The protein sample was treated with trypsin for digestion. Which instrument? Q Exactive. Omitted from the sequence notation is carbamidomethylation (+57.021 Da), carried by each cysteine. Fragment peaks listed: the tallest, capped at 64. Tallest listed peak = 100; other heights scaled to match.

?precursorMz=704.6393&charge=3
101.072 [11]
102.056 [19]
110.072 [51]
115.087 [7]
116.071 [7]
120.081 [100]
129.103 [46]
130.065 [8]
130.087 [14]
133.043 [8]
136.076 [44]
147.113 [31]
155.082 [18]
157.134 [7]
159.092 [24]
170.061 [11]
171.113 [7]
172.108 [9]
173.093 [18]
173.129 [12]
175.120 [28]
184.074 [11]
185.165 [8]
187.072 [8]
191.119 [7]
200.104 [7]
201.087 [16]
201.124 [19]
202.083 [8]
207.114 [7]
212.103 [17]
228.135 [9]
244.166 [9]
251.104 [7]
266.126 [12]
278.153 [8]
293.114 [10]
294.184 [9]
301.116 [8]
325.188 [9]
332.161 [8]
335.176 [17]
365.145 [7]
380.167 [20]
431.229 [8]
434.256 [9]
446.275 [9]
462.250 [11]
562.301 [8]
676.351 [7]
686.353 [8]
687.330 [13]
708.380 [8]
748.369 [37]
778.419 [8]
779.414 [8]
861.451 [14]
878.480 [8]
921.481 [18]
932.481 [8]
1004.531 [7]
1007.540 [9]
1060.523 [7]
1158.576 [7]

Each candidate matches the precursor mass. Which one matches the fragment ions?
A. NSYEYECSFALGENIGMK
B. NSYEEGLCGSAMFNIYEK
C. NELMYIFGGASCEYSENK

A: NSYEYECSFALGENIGMK. Matching b and y ions: 10 for A, 3 for B and 1 for C.

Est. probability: 0.99
Annotation: 147.113 y1; 278.153 y2; 335.176 y3; 562.301 y5; 748.369 y7; 861.451 y8; 431.229 y8(2+); 932.481 y9; 202.083 b2; 365.145 b3; 129.103 y1-H2O; 130.087 y1-NH3; 184.074 b2-H2O; 301.116 int(GEN); 102.056 imm(E); 120.081 imm(F); 133.043 imm(C(cam)); 136.076 imm(Y)